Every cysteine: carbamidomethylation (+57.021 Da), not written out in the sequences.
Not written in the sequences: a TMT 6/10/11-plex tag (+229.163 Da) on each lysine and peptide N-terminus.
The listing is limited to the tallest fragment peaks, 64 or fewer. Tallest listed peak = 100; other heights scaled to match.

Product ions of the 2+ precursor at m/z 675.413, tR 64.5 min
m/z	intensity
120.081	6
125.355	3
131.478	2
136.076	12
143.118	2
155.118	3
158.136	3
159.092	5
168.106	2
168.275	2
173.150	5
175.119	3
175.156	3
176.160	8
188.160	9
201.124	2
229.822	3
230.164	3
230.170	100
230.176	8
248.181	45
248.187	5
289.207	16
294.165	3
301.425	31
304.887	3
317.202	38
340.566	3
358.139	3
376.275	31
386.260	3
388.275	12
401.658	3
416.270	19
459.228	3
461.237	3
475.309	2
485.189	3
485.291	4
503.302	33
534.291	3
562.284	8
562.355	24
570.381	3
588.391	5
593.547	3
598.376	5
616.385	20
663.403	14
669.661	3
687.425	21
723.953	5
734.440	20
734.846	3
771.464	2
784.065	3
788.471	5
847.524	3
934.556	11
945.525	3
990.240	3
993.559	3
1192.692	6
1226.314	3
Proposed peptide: SVSIATWK
ID confidence: confident
Close rivals: none close
Modified residues: only the fixed ones
Formula: C57[13C]8H106N12[15N]2O16
Calculated mass: 1348.8120 Da
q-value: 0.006
Protein match: Potassium voltage-gated channel subfamily KQT member 5 (Kcnq5, Q9JK45)
Residues: 388-395
Taxon: Mus musculus
Observed mass: 1348.811 Da
Peak assignments:
mz,ion
159.092,imm W
201.124,int(SI)
230.170,tag ion
289.207,a1
317.202,b1
376.275,y1
388.275,a2
416.270,b2
475.309,a3
485.291,b3-18
503.302,b3
562.355,y2
588.391,a4
598.376,b4-18
616.385,b4
663.403,y3
687.425,b5
734.440,y4
788.471,b6
847.524,y5
934.556,y6

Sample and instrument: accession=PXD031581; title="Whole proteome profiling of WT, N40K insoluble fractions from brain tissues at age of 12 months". The sample comes from Mus musculus. Conditions of this sample: run type: fraction series; material: hippocampus; time: 12 months of age; extract: RIPA-insoluble fraction (8 M urea, 2% SDS); tmt mix: wild type and N40K transgenic; fraction: 28. The sample was digested using trypsin. Peptides were fragmented with HCD and the spectra were recorded on Q Exactive HF.